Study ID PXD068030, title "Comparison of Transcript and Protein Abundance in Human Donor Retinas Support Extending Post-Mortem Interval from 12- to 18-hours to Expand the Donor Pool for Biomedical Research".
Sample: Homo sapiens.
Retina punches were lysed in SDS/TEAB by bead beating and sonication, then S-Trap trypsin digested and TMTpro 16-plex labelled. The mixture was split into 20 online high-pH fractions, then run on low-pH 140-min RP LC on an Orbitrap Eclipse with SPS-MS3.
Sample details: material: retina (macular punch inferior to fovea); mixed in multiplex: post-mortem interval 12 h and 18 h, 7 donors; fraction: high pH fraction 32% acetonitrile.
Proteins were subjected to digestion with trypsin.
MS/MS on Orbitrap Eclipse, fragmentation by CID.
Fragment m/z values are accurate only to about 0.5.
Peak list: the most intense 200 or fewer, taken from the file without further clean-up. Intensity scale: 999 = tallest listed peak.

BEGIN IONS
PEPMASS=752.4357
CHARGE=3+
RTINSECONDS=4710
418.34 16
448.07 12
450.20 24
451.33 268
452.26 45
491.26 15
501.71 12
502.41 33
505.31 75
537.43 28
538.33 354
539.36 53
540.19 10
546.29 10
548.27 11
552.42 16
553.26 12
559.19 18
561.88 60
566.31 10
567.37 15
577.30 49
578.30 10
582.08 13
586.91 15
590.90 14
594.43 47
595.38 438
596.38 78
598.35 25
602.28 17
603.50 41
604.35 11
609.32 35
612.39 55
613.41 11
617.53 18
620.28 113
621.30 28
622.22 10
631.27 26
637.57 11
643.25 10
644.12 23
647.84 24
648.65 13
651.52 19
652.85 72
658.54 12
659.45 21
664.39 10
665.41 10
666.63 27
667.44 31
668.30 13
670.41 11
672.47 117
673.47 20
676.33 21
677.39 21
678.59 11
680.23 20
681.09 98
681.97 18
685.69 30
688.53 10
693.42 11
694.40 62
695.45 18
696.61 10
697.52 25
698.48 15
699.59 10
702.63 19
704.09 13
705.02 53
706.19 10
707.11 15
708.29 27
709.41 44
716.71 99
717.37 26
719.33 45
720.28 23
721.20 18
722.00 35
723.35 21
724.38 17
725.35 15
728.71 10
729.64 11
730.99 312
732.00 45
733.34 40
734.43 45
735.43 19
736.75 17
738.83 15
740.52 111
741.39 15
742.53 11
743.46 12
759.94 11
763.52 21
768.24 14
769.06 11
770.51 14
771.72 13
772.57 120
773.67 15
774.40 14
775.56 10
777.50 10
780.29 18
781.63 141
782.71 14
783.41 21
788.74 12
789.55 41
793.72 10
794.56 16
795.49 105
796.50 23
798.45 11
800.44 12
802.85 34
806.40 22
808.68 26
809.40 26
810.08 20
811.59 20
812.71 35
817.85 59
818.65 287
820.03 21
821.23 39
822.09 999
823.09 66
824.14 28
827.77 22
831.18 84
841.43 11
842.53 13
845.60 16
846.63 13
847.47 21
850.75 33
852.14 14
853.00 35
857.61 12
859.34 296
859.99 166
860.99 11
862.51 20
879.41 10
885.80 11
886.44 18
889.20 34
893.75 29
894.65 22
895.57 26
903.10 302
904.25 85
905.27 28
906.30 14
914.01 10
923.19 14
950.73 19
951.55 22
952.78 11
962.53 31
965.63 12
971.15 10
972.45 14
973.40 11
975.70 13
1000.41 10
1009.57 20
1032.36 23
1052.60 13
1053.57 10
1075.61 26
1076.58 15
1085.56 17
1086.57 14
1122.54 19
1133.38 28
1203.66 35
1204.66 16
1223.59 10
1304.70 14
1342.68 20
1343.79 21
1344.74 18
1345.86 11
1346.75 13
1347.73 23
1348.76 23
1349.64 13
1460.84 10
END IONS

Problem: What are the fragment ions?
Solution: 451.33 [y1 +K[TMTpro]]; 538.33 [y2 +S]; 595.38 [y3 +G]; 694.40 [y4 +V]; 795.49 [y5 +T]; 951.55 [y7 +GV]; 659.45 [b4]; 962.53 [b7 +DGM]; 1075.61 [b8 +L]; 1203.66 [b9 +Q]; 730.99 [b12++ +TGV]; 781.63 [b13++ +T]; 831.18 [b14++ +V]; 859.34 [b15++ +G]; 903.10 [b16++ +S]; 672.47 [b11-H2O++]; 772.57 [b13-H2O++]; 822.09 [b14-H2O++]; 452.26 [y1 13C]; 539.36 [y2 13C]; 596.38 [y3 13C]; 695.45 [y4 13C]; 796.50 [y5 13C]; 1076.58 [b8 13C]; 1204.66 [b9 13C]

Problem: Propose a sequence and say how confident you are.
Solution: [TMTpro]-LGIADGMLQTGVTVGSK[TMTpro] [0.99]